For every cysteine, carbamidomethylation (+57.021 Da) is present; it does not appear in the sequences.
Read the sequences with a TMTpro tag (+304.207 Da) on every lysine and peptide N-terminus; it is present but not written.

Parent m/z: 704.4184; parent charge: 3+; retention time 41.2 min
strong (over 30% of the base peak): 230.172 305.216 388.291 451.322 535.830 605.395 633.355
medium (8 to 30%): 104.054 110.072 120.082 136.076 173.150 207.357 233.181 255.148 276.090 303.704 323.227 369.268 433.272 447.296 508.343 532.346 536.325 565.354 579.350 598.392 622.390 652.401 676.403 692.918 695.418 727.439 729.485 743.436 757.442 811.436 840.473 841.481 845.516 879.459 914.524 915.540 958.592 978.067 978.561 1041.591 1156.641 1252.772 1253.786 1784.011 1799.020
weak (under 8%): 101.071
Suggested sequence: KFADSLNEFK (near certain)
Modified residues: only the fixed ones | Elemental formula: C79[13C]21H158N16[15N]6O26 | Protein: Rho GTPase-activating protein 26 (Arhgap26, Q6ZQ82) | Position in protein: 59-68 | Taxon: Mus musculus | Measured neutral mass: 2110.233 Da | Order not shown by the fragments: F2-A3
Interpreted peaks: 120.082 immonium F, 305.216 tag ion, 369.268 b1^2, 451.322 y1, 535.830 b4^2, 579.350 b5^2, 598.392 y2, 692.918 b7^2, 727.439 y3, 757.442 b8^2, 841.481 y4, 1041.591 y6, 1156.641 y7, 1252.772 b6-18

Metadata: The sample under study is from Mus musculus. Medial prefrontal cortex lysed in SDS buffer with protease inhibitors, reduced with DTT, alkylated with iodoacetamide, acetone precipitated, digested, TMT labelled; LC-MS/MS on Orbitrap Fusion Lumos. Sample conditions: material: medial prefrontal cortex. The digestion used trypsin. For these measurements the instrument was Orbitrap Fusion Lumos.